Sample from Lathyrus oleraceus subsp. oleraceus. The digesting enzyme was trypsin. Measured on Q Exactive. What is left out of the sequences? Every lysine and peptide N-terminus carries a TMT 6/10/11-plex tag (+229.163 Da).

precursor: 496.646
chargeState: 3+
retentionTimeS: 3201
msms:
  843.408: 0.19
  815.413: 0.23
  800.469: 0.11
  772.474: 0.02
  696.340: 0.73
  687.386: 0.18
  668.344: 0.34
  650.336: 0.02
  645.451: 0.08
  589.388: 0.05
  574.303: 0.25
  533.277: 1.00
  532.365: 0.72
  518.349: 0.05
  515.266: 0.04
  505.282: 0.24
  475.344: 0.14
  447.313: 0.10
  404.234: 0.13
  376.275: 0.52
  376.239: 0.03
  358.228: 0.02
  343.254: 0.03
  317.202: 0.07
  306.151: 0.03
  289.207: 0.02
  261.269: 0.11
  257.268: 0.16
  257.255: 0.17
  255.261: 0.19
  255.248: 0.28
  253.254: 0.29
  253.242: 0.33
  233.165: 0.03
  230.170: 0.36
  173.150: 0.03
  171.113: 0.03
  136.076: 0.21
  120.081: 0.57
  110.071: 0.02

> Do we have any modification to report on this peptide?
None to report.

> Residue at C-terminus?
Lysine (K)

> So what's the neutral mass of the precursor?
1486.916 Da, found by subtracting 1.00728 from the m/z and multiplying the difference by 3.

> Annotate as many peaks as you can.
376.28 (y1) | 447.31 (y2) | 518.35 (y3) | 589.39 (y4) | 358.23 (b1) | 574.30 (b3) | 687.39 (b4) | 800.47 (b5) | 772.47 (a5) | 230.17 (cleaved tag)

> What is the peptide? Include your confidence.
QTDLLVAAAK [firm, 99%]

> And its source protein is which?
2-dehydro-3-deoxyphosphooctonate aldolase (KDSA, O50044, Pisum sativum), residues 119 to 128 (other genes whose proteins hold it: 1).

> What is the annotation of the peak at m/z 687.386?
The annotation at m/z 687.386 is b4, which stands for the first 4 residues (QTDL), charge 1+.